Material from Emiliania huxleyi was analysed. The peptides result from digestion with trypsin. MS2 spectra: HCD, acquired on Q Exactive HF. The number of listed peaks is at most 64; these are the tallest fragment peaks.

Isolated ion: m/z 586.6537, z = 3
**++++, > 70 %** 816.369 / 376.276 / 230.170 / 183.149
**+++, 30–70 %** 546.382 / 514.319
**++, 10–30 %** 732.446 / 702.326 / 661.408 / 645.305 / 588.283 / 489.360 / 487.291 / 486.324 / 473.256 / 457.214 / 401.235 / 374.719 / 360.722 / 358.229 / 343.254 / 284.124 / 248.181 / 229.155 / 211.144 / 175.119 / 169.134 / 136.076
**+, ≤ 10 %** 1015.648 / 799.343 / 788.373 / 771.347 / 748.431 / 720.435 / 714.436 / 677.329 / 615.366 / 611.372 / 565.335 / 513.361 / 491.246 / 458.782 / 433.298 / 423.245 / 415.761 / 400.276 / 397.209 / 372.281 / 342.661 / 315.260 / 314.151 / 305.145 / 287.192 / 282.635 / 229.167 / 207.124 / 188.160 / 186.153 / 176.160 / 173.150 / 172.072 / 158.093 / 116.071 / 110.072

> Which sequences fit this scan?
[TMT6plex]-QDDGGNPIADGLK[TMT6plex]
ID confidence: 99%
Also possible: none found

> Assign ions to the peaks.
ion	m/z
y1+	376.28
y2+	489.36
y3+	546.38
y4+	661.41
y5+	732.45
b1+	358.23
b2+	473.26
b3+	588.28
b4+	645.31
b5+	702.33
b6+	816.37
y5-H2O+	714.44
b6-NH3+	799.34
a6+	788.37
internal PIAD	397.21
tag ion	230.17

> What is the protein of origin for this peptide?
Uncharacterized protein (EMIHUDRAFT_444671, R1CD24), residues 28 to 40 (not unique: other genes encoding it, 1).

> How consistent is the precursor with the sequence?
The deviation from the calculated m/z of 586.6527 is +1.8 ppm.

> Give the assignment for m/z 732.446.
That's y5+ at m/z 732.446, in other words the last 5 residues (ADGLK), charge 1+.